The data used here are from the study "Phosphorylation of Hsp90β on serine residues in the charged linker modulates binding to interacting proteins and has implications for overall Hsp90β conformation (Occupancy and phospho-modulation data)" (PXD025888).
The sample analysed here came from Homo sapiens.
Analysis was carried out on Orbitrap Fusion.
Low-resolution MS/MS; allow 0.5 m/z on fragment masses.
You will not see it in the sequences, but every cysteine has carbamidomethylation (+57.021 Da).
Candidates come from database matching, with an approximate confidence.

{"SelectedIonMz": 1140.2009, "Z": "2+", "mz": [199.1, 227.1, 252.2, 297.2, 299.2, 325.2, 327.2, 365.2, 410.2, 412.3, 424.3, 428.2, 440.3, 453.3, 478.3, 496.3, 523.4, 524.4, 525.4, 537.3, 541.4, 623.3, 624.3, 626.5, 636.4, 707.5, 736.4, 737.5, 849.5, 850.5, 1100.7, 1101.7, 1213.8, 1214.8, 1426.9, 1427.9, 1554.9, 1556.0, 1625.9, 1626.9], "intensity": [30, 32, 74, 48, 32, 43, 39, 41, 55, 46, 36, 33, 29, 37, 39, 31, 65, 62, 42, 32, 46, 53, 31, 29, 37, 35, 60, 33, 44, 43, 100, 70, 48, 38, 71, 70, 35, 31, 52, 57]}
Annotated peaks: y2 +PK[Label:13C(6)15N(2)] 252.2 | y3 +L 365.2 | y4 +L 478.3 | y10 1100.7 | y11 +L 1213.8 | y14 +GGV 1426.9 | y15 +Q 1554.9 | y16 +A 1625.9 | b2 +LL 227.1 | b5 +GGV 440.3 | b6 +T 541.4 | b6-18 523.4 | b7-18 636.4 | b8-18 707.5 | a2 199.1 | a5 412.3 | a7 626.5 | y10 isotope 1101.7 | y11 isotope 1214.8 | y14 isotope 1427.9 | y15 isotope 1556.0 | y16 isotope 1626.9
Putative IDs: {"LLGGVTIAQGGVLPNIQAVLLPK[Label:13C(6)15N(2)]": "near certain"}
Modifications: a heavy SILAC label on K23
Formula: C99[13C]6H183N25[15N]2O28
Precursor mass error: +0.2 ppm
Bond coverage: 11 of 22
Precursor neutral mass: 2278.387 Da